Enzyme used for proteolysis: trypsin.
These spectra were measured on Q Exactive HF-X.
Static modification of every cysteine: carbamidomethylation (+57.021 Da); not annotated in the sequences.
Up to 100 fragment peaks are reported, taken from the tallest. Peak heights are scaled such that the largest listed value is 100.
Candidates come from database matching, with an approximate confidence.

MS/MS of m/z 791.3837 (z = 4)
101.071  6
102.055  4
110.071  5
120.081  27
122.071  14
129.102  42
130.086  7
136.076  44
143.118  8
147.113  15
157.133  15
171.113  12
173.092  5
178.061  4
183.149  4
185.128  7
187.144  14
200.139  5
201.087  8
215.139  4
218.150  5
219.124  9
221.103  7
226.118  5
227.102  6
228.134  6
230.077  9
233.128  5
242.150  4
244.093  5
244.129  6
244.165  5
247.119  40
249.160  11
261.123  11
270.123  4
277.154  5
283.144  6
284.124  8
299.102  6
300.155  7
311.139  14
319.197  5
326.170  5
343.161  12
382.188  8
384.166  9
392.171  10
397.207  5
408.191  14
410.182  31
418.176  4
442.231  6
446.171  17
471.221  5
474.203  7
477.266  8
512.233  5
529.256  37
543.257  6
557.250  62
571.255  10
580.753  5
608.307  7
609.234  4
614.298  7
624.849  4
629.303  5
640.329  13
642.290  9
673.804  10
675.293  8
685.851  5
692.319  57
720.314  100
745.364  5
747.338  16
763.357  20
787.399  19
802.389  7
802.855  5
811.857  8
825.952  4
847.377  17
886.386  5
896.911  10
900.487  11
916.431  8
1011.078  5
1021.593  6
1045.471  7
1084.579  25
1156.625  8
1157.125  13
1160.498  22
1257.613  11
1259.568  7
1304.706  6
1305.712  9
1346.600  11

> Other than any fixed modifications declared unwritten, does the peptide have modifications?
No, none.

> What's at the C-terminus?
Residue: lysine (K).

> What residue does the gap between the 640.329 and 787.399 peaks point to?
It works out to 147.070, which fits phenylalanine (F) (residue mass 147.068).

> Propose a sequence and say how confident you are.
KDPEGLFLQDNIVAEFSVDENGHMSATAK, probability 99%

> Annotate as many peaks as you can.
* 147.113 = y1 +K
* 218.150 = y2 +A
* 319.197 = y3 +T
* 477.266 = y5 +SA
* 608.307 = y6 +M
* 745.364 = y7 +H
* 802.389 = y8 +G
* 916.431 = y9 +N
* 1045.471 = y10 +E
* 1160.498 = y11 +D
* 580.753 = y11(2+)
* 1259.568 = y12 +V
* 1346.600 = y13 +S
* 673.804 = y13(2+)
* 747.338 = y14(2+) +F
* 811.857 = y15(2+) +E
* 847.377 = y16(2+) +A
* 896.911 = y17(2+) +V
* 244.129 = b2 +KD
* 640.329 = b6
* 787.399 = b7 +F
* 900.487 = b8 +L
* 1257.613 = b11 +QDN
* 629.303 = b11(2+)
* 685.851 = b12(2+) +I
* 129.102 = y1-18
* 130.086 = y1-17
* 200.139 = y2-18
* 802.855 = y15-18(2+)
* 226.118 = b2-18
* 227.102 = b2-17
* 442.231 = b8-17(2+)
* 284.124 = internal PEG
* 300.155 = internal EGL
* 343.161 = internal DNI
* 397.207 = internal PEGL
* 471.221 = internal LQDN
* 101.071 = immonium Q
* 102.055 = immonium E
* 110.071 = immonium H
* 120.081 = immonium F